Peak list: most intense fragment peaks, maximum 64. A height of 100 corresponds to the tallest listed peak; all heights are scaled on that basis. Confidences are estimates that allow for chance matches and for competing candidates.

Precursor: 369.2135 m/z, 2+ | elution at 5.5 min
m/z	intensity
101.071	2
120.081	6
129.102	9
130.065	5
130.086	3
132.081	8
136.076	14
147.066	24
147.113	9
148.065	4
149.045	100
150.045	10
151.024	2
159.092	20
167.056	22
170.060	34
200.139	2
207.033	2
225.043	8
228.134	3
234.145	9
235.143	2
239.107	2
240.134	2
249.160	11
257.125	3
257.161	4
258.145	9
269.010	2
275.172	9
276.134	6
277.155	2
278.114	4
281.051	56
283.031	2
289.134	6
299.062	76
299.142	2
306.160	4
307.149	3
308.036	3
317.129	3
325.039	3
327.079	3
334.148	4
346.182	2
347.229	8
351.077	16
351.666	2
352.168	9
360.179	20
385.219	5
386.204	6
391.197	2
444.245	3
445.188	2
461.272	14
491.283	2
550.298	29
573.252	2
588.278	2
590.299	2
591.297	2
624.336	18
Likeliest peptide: VFGSSIK
Confidence in the match: 75%
Close rivals: none found
Measured neutral mass: 736.412 Da
Interpreted peaks: 120.081 imm F, 129.102 y1-H2O, 130.086 y1-NH3, 147.113 y1, 347.229 y3, 391.197 b4, 491.283 y5

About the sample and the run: Source organism: Drosophila melanogaster. Sample details: material: cells. Protein digestion was performed with trypsin. Acquired on Q Exactive HF with HCD.